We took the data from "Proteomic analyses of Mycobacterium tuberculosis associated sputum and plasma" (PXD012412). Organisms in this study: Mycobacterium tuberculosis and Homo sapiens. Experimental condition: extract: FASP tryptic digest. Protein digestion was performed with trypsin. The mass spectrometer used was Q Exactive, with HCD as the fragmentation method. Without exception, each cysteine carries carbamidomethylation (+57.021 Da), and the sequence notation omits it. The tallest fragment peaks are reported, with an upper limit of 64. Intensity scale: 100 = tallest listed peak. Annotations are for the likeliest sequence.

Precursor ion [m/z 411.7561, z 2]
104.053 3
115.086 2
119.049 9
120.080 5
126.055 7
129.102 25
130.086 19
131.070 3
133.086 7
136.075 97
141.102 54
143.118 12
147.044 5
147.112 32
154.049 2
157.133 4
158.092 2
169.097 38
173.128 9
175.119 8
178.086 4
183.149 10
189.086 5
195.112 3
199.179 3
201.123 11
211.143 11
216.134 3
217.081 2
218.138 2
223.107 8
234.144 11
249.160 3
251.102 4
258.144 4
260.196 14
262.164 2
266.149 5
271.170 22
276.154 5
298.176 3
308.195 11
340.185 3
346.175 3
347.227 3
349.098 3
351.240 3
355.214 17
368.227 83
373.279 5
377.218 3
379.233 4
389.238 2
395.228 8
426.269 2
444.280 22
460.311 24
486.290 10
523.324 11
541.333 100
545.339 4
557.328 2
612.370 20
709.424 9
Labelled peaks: y5 at 541.333, y1 at 147.112, y1-H2O at 129.102, y4 at 444.280, y5++ at 271.170, y6 at 612.370, y1-NH3 at 130.086, y7++ at 355.214, y2 at 234.144, b2 at 211.143, internal PPL at 308.195, y5-H2O at 523.324, a2 at 183.149, y7 at 709.424, internal PPLS at 395.228, internal PAP at 266.149, b4 at 379.233, y6-NH3++ at 298.176, y2-H2O at 216.134, y3 at 347.227, a4 at 351.240, y4-H2O at 426.269, y5-H2O++ at 262.164
Possible sequences:
1) IPAPPLSK [0.99]
Chemical formula: C39H67N9O10 | Mass error: -4.2 ppm | Bonds covered: 7 of 7 | Termini: one end was not made by the enzyme | Order not fixed by the main ion series: none